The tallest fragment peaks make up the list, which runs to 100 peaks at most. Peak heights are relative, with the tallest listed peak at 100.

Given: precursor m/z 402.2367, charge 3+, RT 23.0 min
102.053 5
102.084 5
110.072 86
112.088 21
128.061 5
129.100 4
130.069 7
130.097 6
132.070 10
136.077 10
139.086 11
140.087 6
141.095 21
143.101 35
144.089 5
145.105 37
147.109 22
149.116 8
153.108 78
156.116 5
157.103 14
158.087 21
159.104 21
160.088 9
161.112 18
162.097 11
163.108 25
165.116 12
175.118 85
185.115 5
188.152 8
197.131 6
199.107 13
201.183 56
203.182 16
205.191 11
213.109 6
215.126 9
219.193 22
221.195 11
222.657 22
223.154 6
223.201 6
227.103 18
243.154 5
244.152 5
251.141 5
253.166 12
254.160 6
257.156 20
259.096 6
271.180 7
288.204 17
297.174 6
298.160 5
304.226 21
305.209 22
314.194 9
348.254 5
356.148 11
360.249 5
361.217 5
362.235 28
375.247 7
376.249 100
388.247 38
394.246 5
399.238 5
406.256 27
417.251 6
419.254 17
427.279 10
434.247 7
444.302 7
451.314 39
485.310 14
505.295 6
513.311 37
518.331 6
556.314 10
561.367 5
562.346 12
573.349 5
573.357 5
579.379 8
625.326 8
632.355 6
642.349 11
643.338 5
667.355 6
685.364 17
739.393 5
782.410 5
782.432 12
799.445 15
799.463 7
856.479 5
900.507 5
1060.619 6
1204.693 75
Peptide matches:
* [+304.2054]-TPEEIRR (0.65)
* [+304.2054]-TPEELRR (0.10)
The sequence fits with Ile and with Leu.
Fragment ions (first sequence):
E immonium	102.053
R-NH3 immonium	112.088
y1	175.118
y3^2	222.657
y2-NH3	314.194
b1	406.256
y3-NH3	427.279
y3	444.302
b2-H2O	485.310
y4-NH3	556.314
y4	573.349
b3	632.355
y5-NH3	685.364
y6-NH3	782.410
y6	799.445
b5-H2O	856.479
p	1204.693

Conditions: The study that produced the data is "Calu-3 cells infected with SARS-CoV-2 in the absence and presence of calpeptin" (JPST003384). Sample organism: Homo sapiens. Sample conditions: strain: Calu-3; material: cells. Digestion of the proteins employed trypsin. MS/MS acquired on TripleTOF 5600.